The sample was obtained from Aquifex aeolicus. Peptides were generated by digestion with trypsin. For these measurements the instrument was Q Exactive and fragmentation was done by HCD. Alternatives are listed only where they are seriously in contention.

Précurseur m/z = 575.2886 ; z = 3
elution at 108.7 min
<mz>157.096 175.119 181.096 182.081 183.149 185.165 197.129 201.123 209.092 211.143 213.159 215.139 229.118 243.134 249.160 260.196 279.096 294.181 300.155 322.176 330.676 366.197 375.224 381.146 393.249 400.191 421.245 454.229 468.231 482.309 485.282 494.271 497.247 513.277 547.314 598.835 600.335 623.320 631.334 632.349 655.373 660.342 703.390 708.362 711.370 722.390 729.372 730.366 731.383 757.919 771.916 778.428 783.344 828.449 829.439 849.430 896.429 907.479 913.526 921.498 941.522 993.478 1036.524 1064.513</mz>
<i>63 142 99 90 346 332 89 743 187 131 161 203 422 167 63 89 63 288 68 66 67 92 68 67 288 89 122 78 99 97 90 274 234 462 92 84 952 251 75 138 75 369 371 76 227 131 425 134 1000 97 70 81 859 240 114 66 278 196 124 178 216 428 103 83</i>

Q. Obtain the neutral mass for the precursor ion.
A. 1722.844 Da, obtained as 3 × (m/z − 1.00728).

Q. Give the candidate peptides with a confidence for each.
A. RENIFAPIC(+57.02)EGVYR 99%

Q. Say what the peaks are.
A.
mz,ion
731.38,b6
783.34,y6
513.28,b4
993.48,y8
703.39,a6
660.34,b5
896.43,y7
494.27,y4
623.32,y5
828.45,b7
497.25,y8++
941.52,b8
175.12,y1
632.35,a5
913.53,a8
366.20,b6++
485.28,a4
400.19,b3
1064.51,y9
330.68,b5++

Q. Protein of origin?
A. Glycerol-3-phosphate dehydrogenase [NAD(P)+] (gpsA, O67555), residues 286 to 299.

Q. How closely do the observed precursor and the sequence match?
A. theoretical_mz=575.2910; error=-4.2 ppm.

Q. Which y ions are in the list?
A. y1, y4, y5, y6, y7, y8 and y9.